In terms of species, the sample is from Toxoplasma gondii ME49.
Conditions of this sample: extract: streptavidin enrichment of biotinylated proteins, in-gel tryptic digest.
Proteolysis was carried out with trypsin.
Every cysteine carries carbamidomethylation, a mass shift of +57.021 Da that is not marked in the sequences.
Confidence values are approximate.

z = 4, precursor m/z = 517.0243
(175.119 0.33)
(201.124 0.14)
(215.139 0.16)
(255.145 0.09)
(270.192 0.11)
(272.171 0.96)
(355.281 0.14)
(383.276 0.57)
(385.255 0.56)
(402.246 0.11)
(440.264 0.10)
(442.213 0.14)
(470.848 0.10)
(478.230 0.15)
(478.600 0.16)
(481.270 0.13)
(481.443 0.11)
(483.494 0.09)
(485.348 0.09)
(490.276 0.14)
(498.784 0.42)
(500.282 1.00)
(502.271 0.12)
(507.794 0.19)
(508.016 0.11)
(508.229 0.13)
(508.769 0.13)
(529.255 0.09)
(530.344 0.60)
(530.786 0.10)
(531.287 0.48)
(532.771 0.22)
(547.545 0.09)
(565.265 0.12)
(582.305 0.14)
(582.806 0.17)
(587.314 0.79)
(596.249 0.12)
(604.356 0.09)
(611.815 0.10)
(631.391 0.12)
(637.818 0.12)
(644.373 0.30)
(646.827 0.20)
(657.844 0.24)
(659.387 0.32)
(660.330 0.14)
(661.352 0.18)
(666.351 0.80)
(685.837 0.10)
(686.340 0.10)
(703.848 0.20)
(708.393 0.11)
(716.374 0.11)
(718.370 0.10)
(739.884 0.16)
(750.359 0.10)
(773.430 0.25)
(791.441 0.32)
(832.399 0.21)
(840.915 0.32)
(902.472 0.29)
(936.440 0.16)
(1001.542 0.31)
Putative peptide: RLIFENEVKSDFSDLPR, confident, 99%
PTMs: none | Chemical formula: C92H145N25O29 | Cleavages seen: 14 of 16 | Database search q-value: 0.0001 | Organism: Toxoplasma gondii | Precursor neutral mass: 2064.068 Da | Order not fixed by the main ion series: R1-L2, S10-D11
Assignments:
* 500.28 = y4
* 272.17 = y2
* 666.35 = b11++
* 587.31 = y5
* 530.34 = b4
* 383.28 = b3
* 385.26 = y3
* 175.12 = y1
* 840.92 = b14++
* 659.39 = b5
* 1001.54 = b8
* 902.47 = b7
* 773.43 = b6
* 532.77 = y9++
* 703.85 = y12++
* 646.83 = y11++
* 582.81 = y10++ iso1
* 739.88 = b12++
* 936.44 = y8
* 478.23 = int. KSDF
* 582.31 = y10++
* 355.28 = a3
* 637.82 = y11-H2O++
* 631.39 = a5
* 716.37 = y6-H2O
* 270.19 = b2
* 255.15 = y2-NH3